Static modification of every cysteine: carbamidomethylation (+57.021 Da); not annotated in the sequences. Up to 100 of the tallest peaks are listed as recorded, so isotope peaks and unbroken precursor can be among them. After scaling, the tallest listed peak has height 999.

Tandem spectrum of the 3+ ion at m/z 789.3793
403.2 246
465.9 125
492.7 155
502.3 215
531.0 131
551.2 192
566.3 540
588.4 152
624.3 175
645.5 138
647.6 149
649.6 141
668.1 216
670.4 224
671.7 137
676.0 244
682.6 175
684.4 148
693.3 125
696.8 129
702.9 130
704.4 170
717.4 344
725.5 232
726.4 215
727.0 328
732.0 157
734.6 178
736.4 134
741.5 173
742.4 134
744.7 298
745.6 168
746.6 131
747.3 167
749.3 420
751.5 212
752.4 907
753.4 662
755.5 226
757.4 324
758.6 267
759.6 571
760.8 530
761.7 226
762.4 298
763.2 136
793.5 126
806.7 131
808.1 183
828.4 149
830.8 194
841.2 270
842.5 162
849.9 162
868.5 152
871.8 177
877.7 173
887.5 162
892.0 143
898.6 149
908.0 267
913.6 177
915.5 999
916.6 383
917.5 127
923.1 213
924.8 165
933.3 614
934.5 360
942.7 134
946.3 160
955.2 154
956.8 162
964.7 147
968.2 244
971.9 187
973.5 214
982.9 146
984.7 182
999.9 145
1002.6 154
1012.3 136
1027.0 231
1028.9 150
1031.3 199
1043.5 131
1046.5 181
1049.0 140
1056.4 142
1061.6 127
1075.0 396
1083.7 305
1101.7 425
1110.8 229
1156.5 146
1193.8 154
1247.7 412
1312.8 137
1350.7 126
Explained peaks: y3 +QQK (403.2), y4 +Y (566.3), y5 +W (752.4), y6 +Y (915.5), y7 +M (1046.5), y9 +SN (1247.7), y11 2+ +SV (717.4), y17 2+ (1027.0), y18 2+ +I (1083.7), b7 (759.6), b9 +SS (933.3), b15 2+ (808.1), b19 2+ (1110.8), b6-H2O (670.4), b19-H2O 2+ (1101.7), y6 13C (916.6)
Best match: VTITCLASSSVSNMYWYQQK, probability 0.99
Modifications: only the fixed ones | Molecular formula: C104H160N26O33S2 | Monoisotopic mass: 2365.1083 Da | Precursor mass error: +3.3 ppm | Cleavages seen: 11 of 19 | Species: Rattus norvegicus | Neutral mass: 2365.116 Da

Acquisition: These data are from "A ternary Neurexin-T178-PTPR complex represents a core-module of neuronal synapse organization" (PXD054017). Species in the dataset: Mus musculus and Rattus norvegicus. Experimental condition: material: brain membrane fraction; treatment: affinity purification with anti-GRM4; method: Orbitrap Elite, CID top10. Digestion enzyme: trypsin. MS/MS fragmentation: CID. Fragment tolerance: 0.5 m/z.